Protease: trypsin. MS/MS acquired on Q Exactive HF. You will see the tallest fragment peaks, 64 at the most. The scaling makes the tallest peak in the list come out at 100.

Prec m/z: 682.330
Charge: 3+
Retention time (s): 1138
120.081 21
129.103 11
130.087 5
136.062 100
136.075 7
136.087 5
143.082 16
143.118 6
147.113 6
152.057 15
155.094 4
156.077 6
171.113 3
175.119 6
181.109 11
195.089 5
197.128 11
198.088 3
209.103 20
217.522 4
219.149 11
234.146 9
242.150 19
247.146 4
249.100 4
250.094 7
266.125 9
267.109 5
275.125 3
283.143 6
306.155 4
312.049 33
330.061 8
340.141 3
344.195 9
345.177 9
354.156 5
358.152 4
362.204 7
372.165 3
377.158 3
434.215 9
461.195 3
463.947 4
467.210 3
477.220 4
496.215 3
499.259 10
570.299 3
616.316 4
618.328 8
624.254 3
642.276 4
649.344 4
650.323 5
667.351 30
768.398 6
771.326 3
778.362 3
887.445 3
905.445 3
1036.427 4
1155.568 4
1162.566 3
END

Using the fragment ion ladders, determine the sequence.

The precursor is at m/z 682.330, its charge is 3+, and its neutral mass is 2043.968 Da.

y series read C-terminus first; origin at water plus a proton (19.018):
y1 147.113: +128.095 = K
y2 234.146: +87.033 = S
y3 362.204: +128.058 = Q
y4 499.259: +137.055 = H
y5 570.299: +71.040 = A
y6 667.351: +97.052 = P
y7 768.398: +101.047 = T
y8 905.445: +137.047 = H
y10 1162.566: +257.121 = possibly A + W, or E + K, or E + Q (order not shown)
Last y ion to whole peptide (MH+): 882.41 = an open gap

The b series goes from the N-terminus, and its starting value is a proton (1.007):
b2 143.082: +142.075 = a gap consistent with A + A
b3 242.150: +99.068 = V

b 242.150 plus y 1162.566 differs from the neutral mass plus two protons by 641.27 = an open gap

Result: (142.075 Da)V(641.27 Da)(257.121 Da)HTPAHQSK, incomplete where a mass is shown.

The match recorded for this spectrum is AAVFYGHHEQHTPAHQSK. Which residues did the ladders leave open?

AA weighs 142.074, for the gap of 142.075.
FYGHH weighs 641.271, for the gap of 641.27.
EQ weighs 257.101, for the gap of 257.121.
Its calculated mass is 2043.966 Da, and the precursor gives 2043.968.

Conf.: confident, 99%
Annotation:
| m/z | ion |
|---|---|
| 147.11 | y1 |
| 234.15 | y2 |
| 362.20 | y3 |
| 499.26 | y4 |
| 570.30 | y5 |
| 667.35 | y6 |
| 768.40 | y7 |
| 905.45 | y8 |
| 1162.57 | y10 |
| 650.32 | y11²⁺ |
| 143.08 | b2 |
| 242.15 | b3 |
| 129.10 | y1-H2O |
| 130.09 | y1-NH3 |
| 344.20 | y3-H2O |
| 345.18 | y3-NH3 |
| 649.34 | y6-H2O |
| 887.45 | y8-H2O |
| 306.16 | internal-PAH |
| 358.15 | internal-YGH |
| 434.22 | internal-PAHQ |
| 496.22 | internal-EQHT |
| 120.08 | imm F |
| 136.08 | imm Y |